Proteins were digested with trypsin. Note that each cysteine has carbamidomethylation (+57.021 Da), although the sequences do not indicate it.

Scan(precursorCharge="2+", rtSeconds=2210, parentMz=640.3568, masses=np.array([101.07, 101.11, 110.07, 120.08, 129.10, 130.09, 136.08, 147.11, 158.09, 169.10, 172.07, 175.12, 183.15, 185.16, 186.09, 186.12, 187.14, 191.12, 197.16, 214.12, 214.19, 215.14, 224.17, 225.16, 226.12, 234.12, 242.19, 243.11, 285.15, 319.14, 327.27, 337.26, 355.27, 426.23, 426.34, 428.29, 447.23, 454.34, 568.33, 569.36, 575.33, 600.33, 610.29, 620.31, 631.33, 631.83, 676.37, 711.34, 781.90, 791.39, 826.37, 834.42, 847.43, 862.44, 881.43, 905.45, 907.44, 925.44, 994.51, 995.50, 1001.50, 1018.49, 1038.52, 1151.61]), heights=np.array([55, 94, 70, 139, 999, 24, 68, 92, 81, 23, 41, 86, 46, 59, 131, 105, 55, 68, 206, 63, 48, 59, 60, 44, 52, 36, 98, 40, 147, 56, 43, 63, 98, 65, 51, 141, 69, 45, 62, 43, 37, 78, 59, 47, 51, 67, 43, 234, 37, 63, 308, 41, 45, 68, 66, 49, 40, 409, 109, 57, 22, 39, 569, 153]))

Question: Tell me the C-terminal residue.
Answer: R, arginine.

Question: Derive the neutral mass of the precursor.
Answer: Taking the proton mass 1.00728 off the m/z and then multiplying by 2 gives 1278.699 Da.

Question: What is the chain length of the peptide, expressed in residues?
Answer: Residues: 12.

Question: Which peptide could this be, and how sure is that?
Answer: KIIVDTYGGTGR, firm, 99%

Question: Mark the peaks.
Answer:
y1: 175.12
y5: 447.23
y6: 610.29
y7: 711.34
y8: 826.37
y9: 925.44
y10: 1038.52
y11: 1151.61
b2: 242.19
b3: 355.27
b4: 454.34
b5: 569.36
y1-NH3: 158.09
b2-H2O: 224.17
b2-NH3: 225.16
b3-H2O: 337.26
a1: 101.11
a2: 214.19
a3: 327.27
a4: 426.34
immonium Y: 136.08

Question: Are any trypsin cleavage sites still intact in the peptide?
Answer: 1 missed: after K1.

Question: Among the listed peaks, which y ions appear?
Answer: y1, y5, y6, y7, y8, y9, y10 and y11.

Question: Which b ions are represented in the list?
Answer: b2, b3, b4 and b5.

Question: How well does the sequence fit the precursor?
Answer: m/z (calc) = 640.3539; error = +4.6 ppm.